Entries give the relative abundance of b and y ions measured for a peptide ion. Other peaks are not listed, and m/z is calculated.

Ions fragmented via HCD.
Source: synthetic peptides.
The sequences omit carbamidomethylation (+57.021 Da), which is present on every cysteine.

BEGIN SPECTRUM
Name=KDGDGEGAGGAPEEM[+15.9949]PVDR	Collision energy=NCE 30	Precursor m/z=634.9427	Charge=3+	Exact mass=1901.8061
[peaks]
175.119|8 y1
243.637|3 y4^2
244.129|1 b2
290.146|3 y2
365.654|2 b8^2
394.164|4 b9^2
422.675|4 b10^2
458.194|3 b11^2
486.267|23 y4
494.724|100 y8^2
530.242|3 y9^2
602.242|4 b6
633.302|9 y5
659.263|5 b7
730.300|3 b8
762.345|11 y6
787.322|3 b9
844.343|24 b10
891.388|10 y7
915.380|43 b11
988.440|32 y8
1141.476|3 b13
END SPECTRUM

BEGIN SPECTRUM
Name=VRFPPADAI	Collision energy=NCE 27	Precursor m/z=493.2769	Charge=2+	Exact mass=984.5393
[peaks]
132.102|49 y1
203.139|24 y2
250.653|6 b4^2
256.177|7 b2
299.179|7 b5^2
392.211|17 b7^2
403.245|9 b3
427.730|7 b8^2
500.298|8 b4
583.309|6 y6
668.388|17 b6
783.415|100 b7
854.452|54 b8
END SPECTRUM

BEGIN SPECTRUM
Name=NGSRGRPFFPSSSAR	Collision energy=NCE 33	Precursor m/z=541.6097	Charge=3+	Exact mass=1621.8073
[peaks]
172.072|4 b2
175.119|37 y1
302.656|29 y6^2
314.667|26 b6^2
420.220|7 y4
436.728|6 b8^2
498.251|6 y9^2
507.252|21 y5
510.262|16 b9^2
602.305|8 b11^2
604.305|100 y6
604.812|13 y11^2
628.327|5 b6
645.821|12 b12^2
689.337|33 b13^2
724.855|29 b14^2
751.373|33 y7
995.495|18 y9
END SPECTRUM

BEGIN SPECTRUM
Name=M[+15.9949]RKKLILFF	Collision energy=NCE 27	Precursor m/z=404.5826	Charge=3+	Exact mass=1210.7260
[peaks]
166.086|100 y1
313.155|19 y2
393.755|14 b6^2
450.297|51 b7^2
523.831|73 b8^2
673.418|6 b5
786.502|7 b6
END SPECTRUM

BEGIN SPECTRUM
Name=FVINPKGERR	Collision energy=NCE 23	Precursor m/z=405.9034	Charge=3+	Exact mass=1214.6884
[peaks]
166.114|1 y2^2
175.119|3 y1
247.144|11 b2
331.220|1 y2
371.720|5 y6^2
428.741|11 y7^2
485.283|100 y8^2
534.817|21 y9^2
END SPECTRUM

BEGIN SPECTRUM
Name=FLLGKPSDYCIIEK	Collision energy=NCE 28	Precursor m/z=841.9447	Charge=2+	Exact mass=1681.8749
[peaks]
147.113|6 y1
261.160|42 b2
276.155|8 y2
374.244|10 b3
389.239|8 y3
431.265|6 b4
502.324|2 y4
559.360|10 b5
562.768|5 y9^2
591.287|4 b10^2
626.816|7 y10^2
647.829|1 b11^2
655.326|9 y11^2
656.413|2 b6
662.354|2 y5
711.869|21 y12^2
768.411|5 y13^2
825.417|9 y6
858.472|4 b8
940.444|2 y7
1021.535|2 b9
1027.476|4 y8
1124.529|100 y9
1181.566|5 b10
1252.624|4 y10
1294.650|7 b11
1309.646|13 y11
1407.734|5 b12
1422.730|7 y12
1536.777|3 b13
END SPECTRUM

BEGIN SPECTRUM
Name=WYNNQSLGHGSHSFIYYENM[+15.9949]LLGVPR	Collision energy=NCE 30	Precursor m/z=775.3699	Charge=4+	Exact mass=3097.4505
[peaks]
175.119|15 y1
272.172|38 y2
350.150|5 b2
371.240|9 y3
428.262|100 y4
539.239|4 b14^3
541.346|81 y5
576.934|4 b15^3
631.289|3 b16^3
654.430|38 y6
728.657|4 b18^3
734.821|4 b13^2
769.384|4 y20^3
808.355|6 b14^2
815.683|11 b20^3
853.378|4 b21^3
864.898|22 b15^2
915.508|6 y8
946.429|26 b16^2
1027.961|16 b17^2
1092.482|17 b18^2
1149.504|15 b19^2
1207.614|4 y10
END SPECTRUM

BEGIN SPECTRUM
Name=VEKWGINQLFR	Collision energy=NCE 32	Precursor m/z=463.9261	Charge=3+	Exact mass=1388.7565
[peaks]
175.119|36 y1
229.118|24 b2
300.661|5 b5^2
322.187|68 y2
357.203|7 b6^2
414.224|3 b7^2
435.271|69 y3
517.283|5 y8^2
543.293|4 b4
563.330|55 y4
581.330|53 y9^2
600.314|21 b5
645.851|21 y10^2
677.373|83 y5
713.398|18 b6
790.457|11 y6
847.478|87 y7
955.500|3 b8
1033.558|100 y8
END SPECTRUM

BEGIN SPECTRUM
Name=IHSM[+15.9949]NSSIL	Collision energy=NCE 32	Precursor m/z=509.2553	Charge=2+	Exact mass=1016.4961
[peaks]
132.102|100 y1
245.186|24 y2
251.150|28 b2
300.134|15 b5^2
338.182|14 b3
343.650|16 b6^2
485.218|15 b4
599.261|54 b5
686.293|29 b6
773.325|59 b7
886.409|15 b8
END SPECTRUM

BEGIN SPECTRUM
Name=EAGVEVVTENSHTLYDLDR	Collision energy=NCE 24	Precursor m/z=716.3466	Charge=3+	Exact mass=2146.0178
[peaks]
175.119|8 y1
201.087|11 b2
258.108|13 b3
357.177|10 b4
403.230|7 y3
486.219|5 b5
518.257|3 y4
585.288|5 b6
617.297|9 y10^2
681.320|6 y5
681.818|10 y11^2
684.356|2 b7
732.342|56 y12^2
733.860|5 b14^2
781.876|96 y13^2
794.404|4 y6
831.410|67 y14^2
895.452|6 y7
895.931|100 y15^2
945.466|6 y16^2
973.976|33 y17^2
1009.495|3 y18^2
1032.511|4 y8
1119.543|3 y9
1233.586|3 y10
1362.628|2 y11
1463.676|4 y12
END SPECTRUM